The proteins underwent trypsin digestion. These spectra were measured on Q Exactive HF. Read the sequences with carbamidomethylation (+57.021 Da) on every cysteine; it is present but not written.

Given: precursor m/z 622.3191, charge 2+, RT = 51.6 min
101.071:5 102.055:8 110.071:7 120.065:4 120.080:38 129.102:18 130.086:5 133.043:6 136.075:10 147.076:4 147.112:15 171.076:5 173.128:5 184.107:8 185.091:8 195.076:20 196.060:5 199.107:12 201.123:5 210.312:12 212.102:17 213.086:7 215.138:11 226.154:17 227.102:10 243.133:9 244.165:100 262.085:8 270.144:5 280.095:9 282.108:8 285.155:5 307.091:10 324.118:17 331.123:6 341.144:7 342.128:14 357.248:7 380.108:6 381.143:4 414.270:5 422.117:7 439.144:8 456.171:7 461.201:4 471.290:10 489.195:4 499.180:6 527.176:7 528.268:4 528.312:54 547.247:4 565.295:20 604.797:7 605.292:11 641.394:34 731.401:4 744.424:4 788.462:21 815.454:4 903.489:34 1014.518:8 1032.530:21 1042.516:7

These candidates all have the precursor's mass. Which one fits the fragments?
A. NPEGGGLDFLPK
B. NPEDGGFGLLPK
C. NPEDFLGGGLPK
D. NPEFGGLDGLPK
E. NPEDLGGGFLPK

Choose C, NPEDFLGGGLPK.

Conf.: firm, 99%
Interpreted peaks:
102.055: imm(E)
120.080: imm(F)
129.102: y_1-H2O
130.086: y_1-NH3
147.112: y_1
184.107: a_2
195.076: b_2-NH3
199.107: int(PE-CO)
212.102: b_2
226.154: y_2-H2O
227.102: int(PE)
244.165: y_2
285.155: int(LGGG)
324.118: b_3-NH3
341.144: b_3
342.128: int(PED)
357.248: y_3
414.270: y_4
439.144: b_4-NH3
456.171: b_4
471.290: y_5
489.195: int(PEDF)
528.312: y_6
565.295: y_11++
641.394: y_7
788.462: y_8
903.489: y_9
1014.518: y_10-H2O
1032.530: y_10